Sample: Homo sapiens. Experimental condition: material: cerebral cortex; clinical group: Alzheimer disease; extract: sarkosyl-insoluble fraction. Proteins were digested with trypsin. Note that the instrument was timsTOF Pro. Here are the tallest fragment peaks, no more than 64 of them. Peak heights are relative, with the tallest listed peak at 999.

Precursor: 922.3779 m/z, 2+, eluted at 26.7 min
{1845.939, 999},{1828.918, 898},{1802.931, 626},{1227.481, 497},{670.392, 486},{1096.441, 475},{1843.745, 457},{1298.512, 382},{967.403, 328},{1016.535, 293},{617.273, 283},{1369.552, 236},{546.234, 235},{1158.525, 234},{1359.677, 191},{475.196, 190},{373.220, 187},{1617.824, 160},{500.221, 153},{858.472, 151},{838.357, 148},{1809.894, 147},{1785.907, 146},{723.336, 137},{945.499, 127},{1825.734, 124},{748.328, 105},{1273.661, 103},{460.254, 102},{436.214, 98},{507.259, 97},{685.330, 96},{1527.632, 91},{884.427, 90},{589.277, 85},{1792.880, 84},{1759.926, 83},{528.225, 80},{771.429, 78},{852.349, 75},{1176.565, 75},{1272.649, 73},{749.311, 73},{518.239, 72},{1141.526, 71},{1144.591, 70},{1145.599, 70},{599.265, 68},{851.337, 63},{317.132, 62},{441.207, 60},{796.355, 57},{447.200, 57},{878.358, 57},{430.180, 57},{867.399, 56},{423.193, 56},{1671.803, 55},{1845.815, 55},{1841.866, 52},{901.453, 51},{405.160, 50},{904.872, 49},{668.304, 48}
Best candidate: AAC[Propionamide]SAAAMEEDSEASSSR
Confidence: 0.99
PTMs: propionamide on C3
Elemental formula: C69H114N22O33S2
Theoretical neutral mass: 1842.7360 Da
Precursor error: +2.8 ppm
Intensity explained: 38%
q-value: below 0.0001
Protein match: Ubiquitin-protein ligase E3A (UBE3A, Q05086)
Species: Homo sapiens
Order not shown by the fragments: S4-A5, S12-E13, S15-R18
Fragment ions:
| m/z | ion |
|---|---|
| 1227.481 | y(11) |
| 1096.441 | y(10) |
| 1843.745 | precursor |
| 1298.512 | y(12) |
| 967.403 | y(9) |
| 617.273 | b(7) |
| 1369.552 | y(13) |
| 546.234 | b(6) |
| 475.196 | b(5) |
| 838.357 | y(8) |
| 723.336 | y(7) |
| 436.214 | y(4) |
| 507.259 | y(5) |
| 1527.632 | y(15) |
| 589.277 | a(7) |
| 528.225 | b(6)-H2O |
| 518.239 | a(6) |
| 599.265 | b(7)-H2O |
| 851.337 | y(16)²⁺ |
| 317.132 | b(3) |
| 447.200 | a(5) |
| 878.358 | y(17)-NH3²⁺ |